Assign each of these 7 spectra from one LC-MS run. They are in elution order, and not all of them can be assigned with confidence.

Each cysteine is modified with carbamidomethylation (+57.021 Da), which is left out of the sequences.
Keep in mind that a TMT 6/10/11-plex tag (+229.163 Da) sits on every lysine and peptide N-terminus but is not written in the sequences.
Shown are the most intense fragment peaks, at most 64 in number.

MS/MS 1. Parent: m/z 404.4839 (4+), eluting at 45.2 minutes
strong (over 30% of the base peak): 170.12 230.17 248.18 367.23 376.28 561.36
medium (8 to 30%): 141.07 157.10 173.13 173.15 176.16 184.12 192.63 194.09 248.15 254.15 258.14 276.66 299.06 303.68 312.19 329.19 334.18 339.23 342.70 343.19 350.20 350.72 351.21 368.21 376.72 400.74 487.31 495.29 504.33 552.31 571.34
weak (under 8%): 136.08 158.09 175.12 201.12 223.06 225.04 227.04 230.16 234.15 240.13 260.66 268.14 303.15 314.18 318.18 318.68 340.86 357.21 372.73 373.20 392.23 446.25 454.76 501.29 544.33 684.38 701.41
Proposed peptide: HQRTLM(ox)PEK picked at isotope +1
P(correct): 80%
Alternative assignments: HQRTLMP(ox)EK picked at isotope +1, probability 10%; other, probability 10%
Annotation (best match):
ion	m/z
b1^2+	184.12
whole tag	230.17
b2^2+	248.15
a1	339.23
b1	367.23
b4-NH3^2+	368.21
y1	376.28
y2-H2O	487.31
b2	495.29

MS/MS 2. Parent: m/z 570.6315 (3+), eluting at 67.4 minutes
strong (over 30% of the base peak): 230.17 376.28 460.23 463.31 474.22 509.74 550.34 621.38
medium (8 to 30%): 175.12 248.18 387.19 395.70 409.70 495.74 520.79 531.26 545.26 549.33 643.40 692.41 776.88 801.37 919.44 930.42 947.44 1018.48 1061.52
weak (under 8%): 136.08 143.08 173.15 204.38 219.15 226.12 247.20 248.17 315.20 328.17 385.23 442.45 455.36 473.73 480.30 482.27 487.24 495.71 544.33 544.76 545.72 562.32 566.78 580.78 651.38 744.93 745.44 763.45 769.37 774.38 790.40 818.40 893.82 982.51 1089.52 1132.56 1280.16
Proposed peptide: RD(-h2o)DGYEAAASSK
P(correct): 45%
Alternative assignments: RDD(-h2o)GYEAAASSK, probability 45%
Annotation (best match):
ion	m/z
Y immonium	136.08
int(AA)	143.08
whole tag	230.17
b4^2+	328.17
y1	376.28
b5^2+	409.70
y2	463.31
b6^2+	474.22
b7^2+	509.74
b8^2+	545.26
y3	550.34
b9^2+	580.78
y4	621.38
y5	692.41
y6-H2O	745.44
y6	763.45
a5	790.40
b5-NH3	801.37
b5	818.40
a6	919.44
b6-NH3	930.42
b6	947.44
b7	1018.48
a8	1061.52
b8	1089.52

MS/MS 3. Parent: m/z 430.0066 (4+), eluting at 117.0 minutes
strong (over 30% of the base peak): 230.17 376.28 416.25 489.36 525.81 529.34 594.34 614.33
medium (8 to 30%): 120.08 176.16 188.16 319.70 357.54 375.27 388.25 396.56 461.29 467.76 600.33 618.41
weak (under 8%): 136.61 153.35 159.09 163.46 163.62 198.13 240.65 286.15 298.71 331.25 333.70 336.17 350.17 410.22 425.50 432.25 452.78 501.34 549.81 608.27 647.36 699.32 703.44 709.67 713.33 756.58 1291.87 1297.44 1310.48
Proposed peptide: WLHERFEIK picked at isotope +1
P(correct): 99%
Annotation:
ion	m/z
F immonium	120.08
W immonium	159.09
whole tag	230.17
int(ER)	286.15
b3^2+	333.70
y1	376.28
a1	388.25
y7^3+	396.56
b1	416.25
p-NH3^4+	425.50
y5-NH3^2+	452.78
y5^2+	461.29
b5-NH3^2+	467.76
y2	489.36
a2	501.34
y6^2+	525.81
b2	529.34
b6^2+	549.81
y7^2+	594.34
b7^2+	614.33
y3	618.41

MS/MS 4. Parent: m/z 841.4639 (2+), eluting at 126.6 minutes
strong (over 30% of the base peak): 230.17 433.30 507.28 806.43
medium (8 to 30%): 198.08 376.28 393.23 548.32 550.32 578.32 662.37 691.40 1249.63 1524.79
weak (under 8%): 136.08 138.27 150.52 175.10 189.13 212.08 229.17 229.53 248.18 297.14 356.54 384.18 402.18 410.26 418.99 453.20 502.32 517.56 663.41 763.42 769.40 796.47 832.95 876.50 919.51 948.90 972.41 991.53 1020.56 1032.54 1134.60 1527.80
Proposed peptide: YNALDLTNN(deam)GK
P(correct): 99%
Annotation:
ion	m/z
Y immonium	136.08
whole tag	230.17
y1	376.28
b1	393.23
y2	433.30
b2	507.28
y3	548.32
a3	550.32
b3	578.32
y4	662.37
b4	691.40
y5	763.42
b5	806.43
p-NH3^2+	832.95
y6	876.50
b6	919.51
y7	991.53
b7	1020.56
b8	1134.60
b9	1249.63

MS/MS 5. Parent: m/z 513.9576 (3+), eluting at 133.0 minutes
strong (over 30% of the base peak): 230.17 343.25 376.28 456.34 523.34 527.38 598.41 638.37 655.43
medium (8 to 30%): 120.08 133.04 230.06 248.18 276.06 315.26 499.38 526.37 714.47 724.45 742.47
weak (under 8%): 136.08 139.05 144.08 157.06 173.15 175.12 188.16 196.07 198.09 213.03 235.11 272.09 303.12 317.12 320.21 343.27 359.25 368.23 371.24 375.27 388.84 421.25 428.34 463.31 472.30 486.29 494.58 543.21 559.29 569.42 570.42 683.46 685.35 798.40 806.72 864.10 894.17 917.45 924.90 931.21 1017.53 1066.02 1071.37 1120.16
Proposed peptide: LLAAGSCDFK
P(correct): 99%
Annotation:
ion	m/z
F immonium	120.08
C(cam) immonium	133.04
whole tag	230.17
int(CD)	276.06
a1	315.26
b1	343.25
y1-NH3	359.25
y1	376.28
a2	428.34
b2	456.34
a3	499.38
y2	523.34
b3	527.38
a4	570.42
b4	598.41
y3	638.37
b5	655.43
a6	714.47
b6-H2O	724.45
b6	742.47
y4	798.40
b8	1017.53

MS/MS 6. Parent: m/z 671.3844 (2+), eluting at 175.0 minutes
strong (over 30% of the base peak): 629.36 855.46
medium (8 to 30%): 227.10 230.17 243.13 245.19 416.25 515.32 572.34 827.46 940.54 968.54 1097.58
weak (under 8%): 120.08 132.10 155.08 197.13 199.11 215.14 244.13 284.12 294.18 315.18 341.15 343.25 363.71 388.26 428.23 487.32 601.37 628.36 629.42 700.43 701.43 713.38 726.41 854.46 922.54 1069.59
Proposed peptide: WVGGPEIELI
P(correct): 99%
Annotation:
ion	m/z
y1	132.10
int(GP)	155.08
int(PE-CO)	199.11
int(EI-CO)	215.14
int(PE)	227.10
whole tag	230.17
int(EI)	243.13
y2	245.19
int(GPE)	284.12
int(GGPE)	341.15
a1	388.26
b1	416.25
a2	487.32
b2	515.32
b3	572.34
a4	601.37
b4	629.36
b5	726.41
a6	827.46
b6	855.46
a7	940.54
b7	968.54
a8	1069.59
b8	1097.58

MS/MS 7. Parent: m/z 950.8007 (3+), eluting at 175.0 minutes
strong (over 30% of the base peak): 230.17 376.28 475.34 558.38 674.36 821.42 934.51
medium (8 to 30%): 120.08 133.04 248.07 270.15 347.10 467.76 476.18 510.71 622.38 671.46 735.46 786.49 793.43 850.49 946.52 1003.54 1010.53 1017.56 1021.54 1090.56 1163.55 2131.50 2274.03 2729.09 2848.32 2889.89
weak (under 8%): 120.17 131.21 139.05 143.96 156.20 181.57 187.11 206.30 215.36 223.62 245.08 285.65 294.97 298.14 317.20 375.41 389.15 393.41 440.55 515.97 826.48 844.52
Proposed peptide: SIEDFISCLDSAAEACDIM(ox)VK picked at isotope +2
P(correct): 99%
Annotation:
ion	m/z
F immonium	120.08
C(cam) immonium	133.04
whole tag	230.17
int(SC)	248.07
b1	317.20
int(ACD)	347.10
y1	376.28
int(CLD)	389.15
y2	475.34
int(SCLD)	476.18
y3-CH4SO	558.38
y3	622.38
y4-CH4SO	671.46
b4	674.36
y4	735.46
y5-CH4SO	786.49
a5	793.43
b5	821.42
y5	850.49
b6	934.51
y6-CH4SO	946.52
b7-H2O	1003.54
y6	1010.53
y7-CH4SO	1017.56
b7	1021.54

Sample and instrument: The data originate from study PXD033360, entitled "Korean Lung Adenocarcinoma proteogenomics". The material is from Homo sapiens. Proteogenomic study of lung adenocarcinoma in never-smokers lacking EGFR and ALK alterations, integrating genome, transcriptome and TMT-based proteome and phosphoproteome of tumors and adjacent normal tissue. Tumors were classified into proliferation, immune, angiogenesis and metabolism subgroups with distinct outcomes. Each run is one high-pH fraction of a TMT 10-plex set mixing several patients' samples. The protease here was trypsin. MS/MS on Q Exactive, fragmentation by HCD.